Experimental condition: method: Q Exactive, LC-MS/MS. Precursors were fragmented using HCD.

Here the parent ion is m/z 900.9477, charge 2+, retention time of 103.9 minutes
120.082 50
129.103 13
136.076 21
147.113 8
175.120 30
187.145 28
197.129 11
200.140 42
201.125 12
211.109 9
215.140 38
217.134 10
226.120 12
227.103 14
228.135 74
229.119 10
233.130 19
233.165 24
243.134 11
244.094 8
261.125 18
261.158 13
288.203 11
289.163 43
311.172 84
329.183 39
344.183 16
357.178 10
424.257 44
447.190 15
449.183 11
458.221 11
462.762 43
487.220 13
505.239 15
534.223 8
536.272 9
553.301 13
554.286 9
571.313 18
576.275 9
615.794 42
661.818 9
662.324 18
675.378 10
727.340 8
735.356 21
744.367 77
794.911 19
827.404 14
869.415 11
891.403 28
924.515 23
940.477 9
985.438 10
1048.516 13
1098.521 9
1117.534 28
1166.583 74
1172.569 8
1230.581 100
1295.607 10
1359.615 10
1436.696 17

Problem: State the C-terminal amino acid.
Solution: Arginine [R].

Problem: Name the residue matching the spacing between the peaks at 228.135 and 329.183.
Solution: For a gap of 101.048, the match is threonine (T), with residue mass 101.048.

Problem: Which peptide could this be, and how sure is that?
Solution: NLTLEPEIM(+15.99)PAATDNR, 99%

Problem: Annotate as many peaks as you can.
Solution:
175.120 y1
187.145 internal LT-CO
197.129 internal LT-H2O
200.140 a2
211.109 b2-NH3
215.140 internal LT
227.103 internal EP
228.135 b2
243.134 internal LE
289.163 y2
311.172 b3-H2O
329.183 b3
344.183 internal TLE
424.257 b4-H2O
487.220 internal PEIM(+15.99)
505.239 y4
553.301 b5-H2O
554.286 b5-NH3
571.313 b5
576.275 y5
615.794 y11++
727.340 y7-NH3
744.367 y7
827.404 y8-CH4SO
891.403 y8
1166.583 y11-CH4SO
1230.581 y11
1359.615 y12

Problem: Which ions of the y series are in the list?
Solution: y1, y2, y4, y5, y7, y8, y11 and y12.

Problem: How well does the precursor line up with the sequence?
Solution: Taking 900.9435 as the calculated m/z, the error equals +4.7 ppm.

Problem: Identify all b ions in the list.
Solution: b2, b3 and b5.

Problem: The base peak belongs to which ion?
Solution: m/z 1230.581 corresponds to y11, i.e. the last 11 residues (PEIMPAATDNR), charge 1+.